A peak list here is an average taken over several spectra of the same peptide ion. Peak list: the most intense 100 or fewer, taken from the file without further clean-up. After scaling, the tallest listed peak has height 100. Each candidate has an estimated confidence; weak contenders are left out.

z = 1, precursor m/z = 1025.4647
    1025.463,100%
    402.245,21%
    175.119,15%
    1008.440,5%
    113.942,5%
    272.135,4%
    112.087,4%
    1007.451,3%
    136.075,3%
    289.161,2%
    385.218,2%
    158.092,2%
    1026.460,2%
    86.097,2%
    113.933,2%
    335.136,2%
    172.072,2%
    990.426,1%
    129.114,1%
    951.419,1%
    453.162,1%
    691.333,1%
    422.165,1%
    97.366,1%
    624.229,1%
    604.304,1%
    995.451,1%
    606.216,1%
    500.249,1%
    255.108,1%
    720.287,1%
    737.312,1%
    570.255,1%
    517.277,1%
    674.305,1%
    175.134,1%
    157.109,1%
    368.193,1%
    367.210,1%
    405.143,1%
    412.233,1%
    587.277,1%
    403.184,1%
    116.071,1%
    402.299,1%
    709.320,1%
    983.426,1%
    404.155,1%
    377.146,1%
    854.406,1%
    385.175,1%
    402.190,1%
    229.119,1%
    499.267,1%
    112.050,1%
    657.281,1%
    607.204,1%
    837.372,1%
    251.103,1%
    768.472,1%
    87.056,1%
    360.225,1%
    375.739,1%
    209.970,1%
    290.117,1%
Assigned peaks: [(86.097, "Imm-L/I"), (87.056, "Imm-N"), (112.087, "Imm-R-NH3"), (129.114, "Imm-R"), (136.075, "Imm-Y"), (157.109, "y1-H2O"), (172.072, "b2"), (175.119, "y1"), (229.119, "int. DL"), (251.103, "int. YS"), (289.161, "y2"), (335.136, "b3"), (402.245, "y3"), (403.184, "int. SSDL"), (404.155, "b4-H2O"), (405.143, "b4-NH3"), (422.165, "b4"), (453.162, "int. YSSD"), (499.267, "y4-H2O"), (500.249, "y4-NH3"), (517.277, "y4"), (587.277, "y5-NH3"), (604.304, "y5"), (606.216, "b6-H2O"), (607.204, "b6-NH3"), (624.229, "b6"), (674.305, "y6-NH3"), (691.333, "y6"), (709.320, "a7"), (720.287, "b7-NH3"), (737.312, "b7"), (837.372, "y7-NH3"), (854.406, "y7"), (951.419, "y8-NH3"), (1007.451, "p-H2O"), (1008.440, "p-NH3"), (1025.463, "p"), (1026.460, "p+i")]
Sequence: GNYSSDLNR (99%)
Monoisotopic mass: 1024.4574 Da
Matched intensity: 87%
Bonds covered: 7 of 8
Organism: Escherichia coli
Order not shown by the fragments: G1-N2

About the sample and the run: This sample is of Escherichia coli origin. Spectra were acquired by HCD fragmentation.